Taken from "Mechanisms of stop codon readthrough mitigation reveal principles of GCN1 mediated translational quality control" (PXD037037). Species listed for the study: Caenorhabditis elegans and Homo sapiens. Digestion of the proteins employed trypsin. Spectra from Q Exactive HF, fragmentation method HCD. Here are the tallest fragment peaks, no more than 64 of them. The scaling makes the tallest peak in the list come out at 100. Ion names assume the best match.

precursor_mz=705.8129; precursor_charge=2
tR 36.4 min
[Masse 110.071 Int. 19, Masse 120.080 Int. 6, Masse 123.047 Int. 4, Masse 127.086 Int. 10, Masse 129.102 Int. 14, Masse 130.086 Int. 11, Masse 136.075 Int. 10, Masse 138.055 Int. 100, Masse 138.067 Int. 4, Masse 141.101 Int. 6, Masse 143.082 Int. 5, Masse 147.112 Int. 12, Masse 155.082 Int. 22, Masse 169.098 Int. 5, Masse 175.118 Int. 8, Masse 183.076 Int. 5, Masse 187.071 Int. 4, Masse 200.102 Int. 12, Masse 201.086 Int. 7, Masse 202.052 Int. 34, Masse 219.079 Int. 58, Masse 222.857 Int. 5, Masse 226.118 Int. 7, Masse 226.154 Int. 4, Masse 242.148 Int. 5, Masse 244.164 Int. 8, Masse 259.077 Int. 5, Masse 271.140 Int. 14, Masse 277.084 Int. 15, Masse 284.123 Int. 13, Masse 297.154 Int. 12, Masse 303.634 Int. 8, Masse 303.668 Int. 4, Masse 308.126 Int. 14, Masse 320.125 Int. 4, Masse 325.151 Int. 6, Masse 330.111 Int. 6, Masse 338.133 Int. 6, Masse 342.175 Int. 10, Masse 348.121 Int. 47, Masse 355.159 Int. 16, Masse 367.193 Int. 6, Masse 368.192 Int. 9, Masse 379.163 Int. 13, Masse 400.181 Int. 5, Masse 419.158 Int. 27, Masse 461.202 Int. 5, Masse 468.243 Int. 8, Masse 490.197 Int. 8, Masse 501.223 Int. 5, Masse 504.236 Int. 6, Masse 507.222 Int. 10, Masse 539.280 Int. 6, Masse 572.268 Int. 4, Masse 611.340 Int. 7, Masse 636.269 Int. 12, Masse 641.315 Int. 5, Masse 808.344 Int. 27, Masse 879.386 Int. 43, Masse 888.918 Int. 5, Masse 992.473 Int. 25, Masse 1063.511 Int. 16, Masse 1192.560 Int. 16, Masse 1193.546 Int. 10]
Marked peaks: no ion series assigned
Best candidate: unassigned
Precursor neutral mass: 1409.611 Da